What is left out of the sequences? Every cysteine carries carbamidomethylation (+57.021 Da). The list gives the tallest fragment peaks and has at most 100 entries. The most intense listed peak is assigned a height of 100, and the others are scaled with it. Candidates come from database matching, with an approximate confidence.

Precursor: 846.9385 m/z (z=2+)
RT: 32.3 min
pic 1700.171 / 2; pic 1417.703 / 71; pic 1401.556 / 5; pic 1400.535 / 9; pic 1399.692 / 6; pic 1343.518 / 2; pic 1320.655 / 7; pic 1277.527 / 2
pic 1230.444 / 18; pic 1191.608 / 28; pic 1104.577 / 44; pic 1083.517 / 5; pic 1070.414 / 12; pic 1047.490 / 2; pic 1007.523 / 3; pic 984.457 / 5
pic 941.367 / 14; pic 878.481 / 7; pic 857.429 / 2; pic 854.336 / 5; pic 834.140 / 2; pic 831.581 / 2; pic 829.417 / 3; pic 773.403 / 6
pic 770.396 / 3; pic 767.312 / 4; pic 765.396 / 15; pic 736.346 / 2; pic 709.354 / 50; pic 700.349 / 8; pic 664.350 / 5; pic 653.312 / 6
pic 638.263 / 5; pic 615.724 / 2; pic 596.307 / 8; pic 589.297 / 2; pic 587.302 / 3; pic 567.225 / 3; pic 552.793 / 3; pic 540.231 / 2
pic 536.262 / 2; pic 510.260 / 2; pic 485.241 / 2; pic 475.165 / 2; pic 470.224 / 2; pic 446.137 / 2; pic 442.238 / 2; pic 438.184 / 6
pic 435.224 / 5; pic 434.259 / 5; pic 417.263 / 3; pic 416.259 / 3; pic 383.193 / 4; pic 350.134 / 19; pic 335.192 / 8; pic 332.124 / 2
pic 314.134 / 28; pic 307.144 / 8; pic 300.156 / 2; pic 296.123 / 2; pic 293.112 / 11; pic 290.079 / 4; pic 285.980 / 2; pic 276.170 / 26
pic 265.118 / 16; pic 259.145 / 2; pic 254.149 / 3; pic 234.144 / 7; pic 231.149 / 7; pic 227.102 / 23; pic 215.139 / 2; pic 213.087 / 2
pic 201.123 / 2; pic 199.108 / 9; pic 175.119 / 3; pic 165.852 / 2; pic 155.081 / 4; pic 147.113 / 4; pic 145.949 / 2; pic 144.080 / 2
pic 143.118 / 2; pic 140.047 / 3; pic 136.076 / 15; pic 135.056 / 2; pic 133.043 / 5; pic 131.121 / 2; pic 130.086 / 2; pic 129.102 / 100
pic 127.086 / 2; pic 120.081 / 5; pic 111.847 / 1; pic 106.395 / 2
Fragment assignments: 147.113: y(1), 234.144: y(2), 335.192: y(3), 434.259: y(4), 664.350: y(6), 765.396: y(7), 878.481: y(8), 1007.523: y(9), 1104.577: y(10), 552.793: y(10)^2+, 1191.608: y(11), 596.307: y(11)^2+, 1320.655: y(12), 1417.703: y(13), 709.354: y(13)^2+, 773.403: y(14)^2+, 276.170: b(2), 589.297: b(5), 129.102: y(1)-18, 130.086: y(1)-17, 587.302: y(11)-18^2+, 1399.692: y(13)-18, 700.349: y(13)-18^2+, 259.145: b(2)-17, 485.241: b(4)-17, 199.108: int. PE-28, 201.123: int. VT, 215.139: int. IT, 227.102: int. PE, 296.123: int. PES-18, 314.134: int. PES, 540.231: int. PESPE, 653.312: int. PESPEI, 120.081: imm. F
Rank 1: FKPESPEITTEVTSK
Confidence in the match: 0.99
Modifications: none; Chemical formula: C75H121N17O27; Error: +0.4 ppm; Share of listed intensity explained: 66%; From protein: Protein disulfide-isomerase (LOC116295368, A0A6P8I2E5); Neutral mass: 1691.862 Da; Order not shown by the fragments: T10-E11

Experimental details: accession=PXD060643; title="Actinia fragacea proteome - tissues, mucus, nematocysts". Source species: Actinia fragacea. Sample conditions: extract: SDT buffer protein extract, trypsin digest. Peptides were produced with trypsin as the protease. The instrument used was Q Exactive HF.